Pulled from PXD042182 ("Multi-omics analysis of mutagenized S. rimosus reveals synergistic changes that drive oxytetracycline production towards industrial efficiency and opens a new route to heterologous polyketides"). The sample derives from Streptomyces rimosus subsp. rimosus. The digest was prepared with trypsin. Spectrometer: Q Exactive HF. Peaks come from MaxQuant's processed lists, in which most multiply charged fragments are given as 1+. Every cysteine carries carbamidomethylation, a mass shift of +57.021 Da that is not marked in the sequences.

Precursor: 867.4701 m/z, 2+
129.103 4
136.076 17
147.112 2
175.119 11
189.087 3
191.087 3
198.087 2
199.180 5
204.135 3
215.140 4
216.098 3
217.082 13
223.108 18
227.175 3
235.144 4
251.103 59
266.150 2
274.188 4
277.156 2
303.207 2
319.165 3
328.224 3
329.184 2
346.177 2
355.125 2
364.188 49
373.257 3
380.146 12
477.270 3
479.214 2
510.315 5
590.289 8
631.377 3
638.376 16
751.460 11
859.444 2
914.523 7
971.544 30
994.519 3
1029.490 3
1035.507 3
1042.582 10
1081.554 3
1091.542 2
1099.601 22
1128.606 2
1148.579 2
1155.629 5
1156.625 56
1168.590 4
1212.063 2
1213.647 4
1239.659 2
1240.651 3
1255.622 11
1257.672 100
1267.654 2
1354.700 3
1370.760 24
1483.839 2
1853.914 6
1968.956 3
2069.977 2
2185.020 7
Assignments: 175.12: y1+, 274.19: y2+, 373.26: y3+, 510.32: y4+, 638.38: y6+, 751.46: y7+, 914.52: y8+, 971.54: y9+, 1042.58: y10+, 1099.60: y11+, 1156.63: y12+, 1257.67: y13+, 1370.76: y14+, 1483.84: y15+, 251.10: b2+, 364.19: b3+, 477.27: b4+, 1239.66: y13-H2O+, 1240.65: y13-NH3+, 346.18: b3-H2O+, 223.11: a2+, 198.09: internal TGG-H2O, 199.18: internal LI-CO, 215.14: internal IT, 216.10: internal TGG, 227.18: internal LI, 277.16: internal YL, 328.22: internal LIT, 329.18: internal ITGG, 136.08: imm Y
Peptide call: SYLITGGAGYIGAHVVR [very strong]
Chemical formula: C79H124N22O22
Calculated monoisotopic mass: 1732.9261 Da
Share of listed intensity explained: 78%
Backbone bonds with an ion: 14 of 16
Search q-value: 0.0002
Source protein: UDP-glucose 4-epimerase (galE3, A0ABY3Z6Q0)
Location: 2-18
Organism: Streptomyces rimosus
Measured neutral mass: 1732.926 Da
Order taken from the database: S1-Y2, G12-A13